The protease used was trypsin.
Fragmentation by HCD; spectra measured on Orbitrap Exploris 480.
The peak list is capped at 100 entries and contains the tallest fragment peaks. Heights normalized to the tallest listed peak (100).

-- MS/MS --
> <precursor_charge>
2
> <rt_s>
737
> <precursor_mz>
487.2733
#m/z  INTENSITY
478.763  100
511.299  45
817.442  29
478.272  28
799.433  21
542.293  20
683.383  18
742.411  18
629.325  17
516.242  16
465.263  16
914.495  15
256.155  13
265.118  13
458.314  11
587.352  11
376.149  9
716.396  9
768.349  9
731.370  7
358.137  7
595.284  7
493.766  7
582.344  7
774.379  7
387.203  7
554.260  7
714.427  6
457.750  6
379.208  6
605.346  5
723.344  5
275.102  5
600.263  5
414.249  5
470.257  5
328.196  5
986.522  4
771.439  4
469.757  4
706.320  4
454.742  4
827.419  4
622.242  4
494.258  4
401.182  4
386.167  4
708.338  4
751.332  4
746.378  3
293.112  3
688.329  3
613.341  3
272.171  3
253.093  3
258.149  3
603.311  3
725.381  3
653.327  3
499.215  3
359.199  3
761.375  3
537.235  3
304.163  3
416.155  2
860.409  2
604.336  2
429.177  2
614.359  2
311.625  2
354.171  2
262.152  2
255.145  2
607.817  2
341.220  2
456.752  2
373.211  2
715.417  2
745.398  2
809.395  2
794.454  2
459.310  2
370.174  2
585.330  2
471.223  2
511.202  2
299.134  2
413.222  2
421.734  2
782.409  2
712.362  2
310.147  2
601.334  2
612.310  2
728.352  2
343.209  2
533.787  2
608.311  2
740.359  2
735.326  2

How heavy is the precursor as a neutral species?
Taking the proton mass 1.00728 off the m/z and then multiplying by 2 gives 972.532 Da.

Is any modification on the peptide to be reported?
No.

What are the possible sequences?
RTEELLGR
How sure: very high, 99%

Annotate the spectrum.
458.31	y4
587.35	y5
716.40	y6
817.44	y7
387.20	b3
516.24	b4
629.33	b5
742.41	b6
799.43	b7
328.20	y3-NH3
370.17	b3-NH3
499.22	b4-NH3
725.38	b6-NH3
782.41	b7-NH3
601.33	a5
771.44	a7
478.27	precursor-H2O++
478.76	precursor-NH3++

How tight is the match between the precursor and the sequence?
The m/z should be 487.2749 in theory, so the error is -3.3 ppm.

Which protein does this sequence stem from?
Peptidase, U32 family (MXAN_5839, Q1D047), residues 442 to 449.